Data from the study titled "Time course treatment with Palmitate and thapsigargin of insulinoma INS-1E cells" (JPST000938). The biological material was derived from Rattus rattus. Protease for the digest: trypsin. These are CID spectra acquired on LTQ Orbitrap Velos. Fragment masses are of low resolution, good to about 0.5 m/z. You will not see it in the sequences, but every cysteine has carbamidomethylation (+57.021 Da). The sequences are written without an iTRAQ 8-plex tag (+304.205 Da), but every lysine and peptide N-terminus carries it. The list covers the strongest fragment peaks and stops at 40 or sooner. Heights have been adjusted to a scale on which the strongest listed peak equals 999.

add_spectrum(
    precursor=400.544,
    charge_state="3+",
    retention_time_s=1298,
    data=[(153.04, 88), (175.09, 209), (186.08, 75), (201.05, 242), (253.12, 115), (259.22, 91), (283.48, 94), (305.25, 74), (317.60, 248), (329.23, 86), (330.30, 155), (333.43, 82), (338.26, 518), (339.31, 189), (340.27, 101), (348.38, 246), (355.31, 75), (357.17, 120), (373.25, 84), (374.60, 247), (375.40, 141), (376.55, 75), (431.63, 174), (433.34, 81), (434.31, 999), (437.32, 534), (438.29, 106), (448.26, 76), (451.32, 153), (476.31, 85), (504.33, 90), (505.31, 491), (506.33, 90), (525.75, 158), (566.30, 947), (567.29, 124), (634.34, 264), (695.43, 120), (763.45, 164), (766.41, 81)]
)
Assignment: EAEEVYR, high, 99%
Modifications: only the fixed ones
Formula: C45[13C]7H82N13[15N]O18
Calculated monoisotopic mass: 1198.6137 Da
Intensity explained: 63%
Bonds covered: 6 of 6
From protein: RNA-binding protein Luc7-like (Luc7l2, B2RYP6)
Matched peaks:
434.31 b1+
566.30 y4+
437.32 y3+
338.26 y2+
505.31 b2+
634.34 b3+
348.38 y5++
175.09 y1+
763.45 b4+
567.29 y4+ 13C
695.43 y5+
438.29 y3+ 13C
506.33 b2+ 13C
504.33 b6-H2O++
373.25 b4-H2O++
766.41 y6+